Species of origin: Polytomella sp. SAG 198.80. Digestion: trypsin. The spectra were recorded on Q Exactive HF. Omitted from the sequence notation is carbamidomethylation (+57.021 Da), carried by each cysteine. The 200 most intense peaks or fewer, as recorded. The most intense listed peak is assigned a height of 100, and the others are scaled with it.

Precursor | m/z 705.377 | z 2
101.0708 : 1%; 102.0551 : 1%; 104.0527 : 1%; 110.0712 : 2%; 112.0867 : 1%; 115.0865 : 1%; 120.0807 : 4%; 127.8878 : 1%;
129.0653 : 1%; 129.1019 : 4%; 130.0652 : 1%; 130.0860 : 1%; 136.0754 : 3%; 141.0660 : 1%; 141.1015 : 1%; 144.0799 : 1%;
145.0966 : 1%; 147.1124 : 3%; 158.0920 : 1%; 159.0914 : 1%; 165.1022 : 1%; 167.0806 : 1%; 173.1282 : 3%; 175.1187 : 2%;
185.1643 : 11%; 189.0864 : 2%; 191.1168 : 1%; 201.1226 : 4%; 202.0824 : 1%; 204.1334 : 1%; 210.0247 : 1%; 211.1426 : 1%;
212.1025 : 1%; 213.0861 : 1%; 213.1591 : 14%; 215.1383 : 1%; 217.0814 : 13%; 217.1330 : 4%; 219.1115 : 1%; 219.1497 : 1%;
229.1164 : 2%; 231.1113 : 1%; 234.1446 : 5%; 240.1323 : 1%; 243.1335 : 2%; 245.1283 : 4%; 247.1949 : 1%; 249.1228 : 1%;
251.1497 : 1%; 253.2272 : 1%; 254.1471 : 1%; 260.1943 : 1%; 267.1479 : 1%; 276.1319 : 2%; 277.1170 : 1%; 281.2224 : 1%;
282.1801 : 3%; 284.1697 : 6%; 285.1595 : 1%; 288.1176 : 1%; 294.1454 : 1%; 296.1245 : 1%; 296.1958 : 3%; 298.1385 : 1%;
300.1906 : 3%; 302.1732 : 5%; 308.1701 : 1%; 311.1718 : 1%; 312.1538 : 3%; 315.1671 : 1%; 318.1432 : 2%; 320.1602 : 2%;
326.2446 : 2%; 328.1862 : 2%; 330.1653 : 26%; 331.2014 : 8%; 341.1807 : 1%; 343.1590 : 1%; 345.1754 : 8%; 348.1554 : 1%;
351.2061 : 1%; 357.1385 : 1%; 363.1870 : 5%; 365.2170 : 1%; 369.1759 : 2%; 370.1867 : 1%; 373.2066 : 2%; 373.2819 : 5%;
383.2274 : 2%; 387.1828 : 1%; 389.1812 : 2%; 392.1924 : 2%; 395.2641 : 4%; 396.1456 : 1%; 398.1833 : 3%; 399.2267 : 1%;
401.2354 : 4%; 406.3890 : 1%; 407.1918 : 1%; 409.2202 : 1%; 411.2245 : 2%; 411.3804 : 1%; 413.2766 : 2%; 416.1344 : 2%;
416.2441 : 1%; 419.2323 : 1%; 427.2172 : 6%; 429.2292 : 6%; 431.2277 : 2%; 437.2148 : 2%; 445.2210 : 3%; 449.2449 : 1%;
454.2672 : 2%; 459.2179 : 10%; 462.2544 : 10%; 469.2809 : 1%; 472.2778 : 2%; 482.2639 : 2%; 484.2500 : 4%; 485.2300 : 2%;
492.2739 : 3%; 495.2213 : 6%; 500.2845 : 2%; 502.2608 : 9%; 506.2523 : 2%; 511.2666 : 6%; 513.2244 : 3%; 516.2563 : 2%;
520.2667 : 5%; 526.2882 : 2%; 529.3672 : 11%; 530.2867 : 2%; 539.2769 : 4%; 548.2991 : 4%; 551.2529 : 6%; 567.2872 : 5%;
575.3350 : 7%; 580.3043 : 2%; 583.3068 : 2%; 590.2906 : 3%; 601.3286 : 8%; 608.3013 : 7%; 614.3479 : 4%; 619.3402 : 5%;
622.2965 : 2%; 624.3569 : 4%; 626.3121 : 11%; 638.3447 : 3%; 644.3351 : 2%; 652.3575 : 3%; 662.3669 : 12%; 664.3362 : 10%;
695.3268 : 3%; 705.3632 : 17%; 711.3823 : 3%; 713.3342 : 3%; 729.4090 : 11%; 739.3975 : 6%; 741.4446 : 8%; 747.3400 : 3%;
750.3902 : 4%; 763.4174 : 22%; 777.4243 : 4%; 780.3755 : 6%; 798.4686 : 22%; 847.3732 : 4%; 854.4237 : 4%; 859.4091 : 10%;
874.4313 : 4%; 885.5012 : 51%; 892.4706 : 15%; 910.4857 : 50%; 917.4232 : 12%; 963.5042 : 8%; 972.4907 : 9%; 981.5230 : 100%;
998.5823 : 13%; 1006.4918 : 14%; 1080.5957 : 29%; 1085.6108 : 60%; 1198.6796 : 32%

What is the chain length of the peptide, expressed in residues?
Residues: 13.

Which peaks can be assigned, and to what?
y1 at 147.1124 | y2 at 234.1446 | y3 at 363.1870 | y4 at 462.2544 | y5 at 575.3350 | y6 at 662.3669 | y7 at 763.4174 | y8 at 910.4857 | y9 at 981.5230 | y10 at 1080.5957 | b2 at 217.0814 | b3 at 330.1653 | b4 at 429.2292 | y1-H2O at 129.1019 | y1-NH3 at 130.0860 | y3-H2O at 345.1754 | y7-H2O 2+ at 373.2066 | y8-H2O at 892.4706 | y9-H2O at 963.5042 | b3-H2O at 312.1538 | b4-H2O at 411.2245 | b5-H2O at 482.2639 | a2 at 189.0864 | a3 at 302.1732 | a4 at 401.2354 | int SLV-H2O at 282.1801 | int SLV at 300.1906 | int AFT at 320.1602 | int DLV at 328.1862 | int AFTS at 407.1918 | imm. E at 102.0551 | imm. F at 120.0807

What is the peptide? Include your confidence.
  TDLVAFTSLVESK (99%)